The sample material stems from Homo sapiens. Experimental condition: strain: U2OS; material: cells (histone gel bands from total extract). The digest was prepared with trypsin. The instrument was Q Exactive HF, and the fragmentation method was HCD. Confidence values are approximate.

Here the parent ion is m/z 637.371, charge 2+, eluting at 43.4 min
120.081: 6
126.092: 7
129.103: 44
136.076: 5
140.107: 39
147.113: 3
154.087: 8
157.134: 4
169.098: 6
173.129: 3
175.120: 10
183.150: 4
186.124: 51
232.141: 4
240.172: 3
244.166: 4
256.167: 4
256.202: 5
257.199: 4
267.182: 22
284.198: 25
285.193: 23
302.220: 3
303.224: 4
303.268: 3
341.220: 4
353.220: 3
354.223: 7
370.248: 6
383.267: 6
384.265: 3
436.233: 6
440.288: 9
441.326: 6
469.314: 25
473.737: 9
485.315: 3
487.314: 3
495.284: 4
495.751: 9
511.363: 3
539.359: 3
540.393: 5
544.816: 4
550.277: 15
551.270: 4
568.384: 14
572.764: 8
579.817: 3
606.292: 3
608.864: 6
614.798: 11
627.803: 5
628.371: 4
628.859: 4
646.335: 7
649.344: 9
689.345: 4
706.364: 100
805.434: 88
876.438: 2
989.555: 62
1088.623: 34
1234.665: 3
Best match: GKVK[Propionyl]VGVNGFGR
Estimated confidence: 0.90
Runners-up: none close
Mods: propionylation on K4 | Formula: C57H96N18O15 | Monoisotopic mass: 1272.7303 Da | Explained intensity: 71% | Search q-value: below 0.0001 | Source protein: Glyceraldehyde-3-phosphate dehydrogenase (GAPDH, P04406) | Residues: 2-13 | Order taken from the database: G9-F10
Identified fragments: 706.364 = y7 | 805.434 = y8 | 989.555 = y9 | 186.124 = b2 | 1088.623 = y10 | 284.198 = int. VK[Propionyl] | 469.314 = b4 | 285.193 = b3 | 267.182 = b3-H2O | 550.277 = y5 | 568.384 = b5 | 175.120 = y1 | 440.288 = int. VK[Propionyl]VG | 649.344 = y6 | 383.267 = int. VK[Propionyl]V | 608.864 = y11++ | 120.081 = imm(F) | 169.098 = b2-NH3 | 436.233 = y4 | 256.202 = int. VK[Propionyl]-CO | 540.393 = a5 | 628.859 = prec-NH3++ | 257.199 = a3 | 256.167 = int. VGV | 232.141 = y2 | 495.284 = y9++ | 689.345 = y7-NH3 | 628.371 = prec-H2O++ | 341.220 = int. K[Propionyl]VG | 544.816 = y10++ | 511.363 = int. KVK[Propionyl]V